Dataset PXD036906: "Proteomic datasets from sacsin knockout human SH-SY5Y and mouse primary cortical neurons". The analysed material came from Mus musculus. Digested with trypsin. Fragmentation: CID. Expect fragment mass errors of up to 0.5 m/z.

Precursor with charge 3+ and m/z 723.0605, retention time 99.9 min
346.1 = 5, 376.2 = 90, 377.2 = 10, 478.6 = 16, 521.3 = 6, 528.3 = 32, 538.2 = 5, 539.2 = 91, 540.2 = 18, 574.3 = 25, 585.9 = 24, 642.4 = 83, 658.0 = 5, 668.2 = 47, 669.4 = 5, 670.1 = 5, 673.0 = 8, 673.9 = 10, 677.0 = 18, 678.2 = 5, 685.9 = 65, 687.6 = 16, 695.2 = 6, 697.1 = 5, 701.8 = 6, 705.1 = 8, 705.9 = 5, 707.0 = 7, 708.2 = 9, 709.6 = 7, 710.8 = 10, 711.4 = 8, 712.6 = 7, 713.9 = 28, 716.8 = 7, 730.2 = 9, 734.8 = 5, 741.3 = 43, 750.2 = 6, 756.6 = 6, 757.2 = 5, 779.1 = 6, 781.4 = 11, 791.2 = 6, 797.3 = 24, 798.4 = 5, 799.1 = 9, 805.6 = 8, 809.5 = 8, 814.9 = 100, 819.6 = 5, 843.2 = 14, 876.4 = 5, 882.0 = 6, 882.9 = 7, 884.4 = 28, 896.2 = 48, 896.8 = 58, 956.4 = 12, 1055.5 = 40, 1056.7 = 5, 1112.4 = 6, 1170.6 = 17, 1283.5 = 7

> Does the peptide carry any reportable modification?
Yes; a TMT 6/10/11-plex tag on the N-terminus and a TMT 6/10/11-plex tag on K14.

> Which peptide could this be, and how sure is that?
[TMT6plex]-EQGWLLVDLSEEYK[TMT6plex]
Conf.: very strong

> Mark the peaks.
376.2 (y1), 539.2 (y2), 668.2 (y3), 797.3 (y4), 884.4 (y5), 1112.4 (y7), 730.2 (b4), 843.2 (b5), 956.4 (b6), 1055.5 (b7), 528.3 (b7 2+), 1170.6 (b8), 585.9 (b8 2+), 1283.5 (b9), 642.4 (b9 2+), 685.9 (b10 2+), 750.2 (b11 2+), 814.9 (b12 2+), 896.8 (b13 2+), 521.3 (y2-H2O), 677.0 (b10-H2O 2+), 741.3 (b11-H2O 2+), 710.8 (y10-NH3 2+ or y10-H2O 2+), 377.2 (y1 M+1), 540.2 (y2 M+1), 798.4 (y4 M+1), 1056.7 (b7 M+1)

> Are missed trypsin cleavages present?
No missed sites.

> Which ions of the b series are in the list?
b4, b5, b6, b7, b8, b9, b10, b11, b12 and b13.